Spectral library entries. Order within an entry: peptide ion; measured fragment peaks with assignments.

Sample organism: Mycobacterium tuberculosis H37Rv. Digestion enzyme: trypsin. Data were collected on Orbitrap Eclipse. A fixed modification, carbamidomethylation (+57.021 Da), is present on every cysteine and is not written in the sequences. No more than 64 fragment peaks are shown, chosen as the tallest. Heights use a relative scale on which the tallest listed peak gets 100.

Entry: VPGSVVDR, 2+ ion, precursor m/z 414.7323
115.09	7	?
120.08	11	?
129.10	13	?
130.09	9	?
136.07	14	?
142.12	11	?
143.08	7	?
143.12	10	?
147.11	14	?
155.08	8	?
158.09	22	y(1)-NH3
169.13	47	a(2)
171.11	22	?
173.13	11	?
175.12	75	y(1)
180.10	32	?
181.67	8	?
183.11	15	?
187.14	23	?
197.13	10	b(2)
199.11	10	?
201.12	14	?
211.11	10	?
212.16	9	?
215.14	7	?
217.14	13	?
228.13	10	?
238.12	10	?
244.16	7	?
276.17	9	?
303.18	10	?
307.68	21	?
317.19	13	?
325.64	13	?
326.97	12	?
344.98	44	?
345.23	10	?
356.19	7	y(7)-H2O(2+)
365.20	25	y(7)(2+)
388.23	13	?
395.20	29	?
407.21	8	?
487.30	22	?
488.28	10	y(4)
510.23	18	?
517.31	47	?
519.23	48	?
545.31	16	?
567.24	32	?
575.31	17	y(5)
583.23	19	?
593.27	12	?
601.34	27	?
602.33	17	?
614.36	64	?
623.26	7	?
632.34	60	y(6)
650.28	100	?
681.33	11	?
698.36	15	?
699.35	10	?
714.28	33	?
715.39	38	?
729.39	16	y(7)
Confidence in the match: 0.99

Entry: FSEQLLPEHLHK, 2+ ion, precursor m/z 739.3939
120.08	50	imm(F)
129.07	6	?
129.10	8	y(1)-H2O
133.06	5	?
147.11	8	y(1)
175.12	5	?
181.67	8	?
185.13	5	?
192.01	6	?
207.11	6	a(2)
212.10	5	?
233.17	100	?
236.00	41	?
240.10	16	?
242.15	6	?
243.13	6	?
248.16	30	?
258.11	15	?
261.16	39	?
284.17	5	y(2)
346.14	5	b(3)-H2O
358.21	16	?
359.20	17	?
364.15	5	b(3)
376.16	6	?
376.22	22	?
381.18	7	?
390.20	11	?
473.02	7	?
477.24	6	?
483.19	8	?
489.31	47	?
528.94	7	?
534.32	6	y(4)
535.29	11	?
582.27	6	?
588.37	22	?
611.24	6	?
614.30	6	?
710.31	5	?
716.43	10	?
742.40	7	y(6)-H2O
760.41	39	y(6)
830.48	22	?
842.42	5	?
873.49	16	y(7)
891.42	7	?
941.50	8	?
942.49	10	?
943.48	6	?
959.52	30	?
965.45	6	?
986.58	10	y(8)
1003.55	6	?
1004.54	7	?
1005.54	8	?
1052.51	5	?
1069.58	7	?
1070.55	15	?
1087.58	27	?
1097.62	6	y(9)-NH3
1198.62	11	?
1199.60	10	?
1216.62	39	?
Confidence in the match: 0.98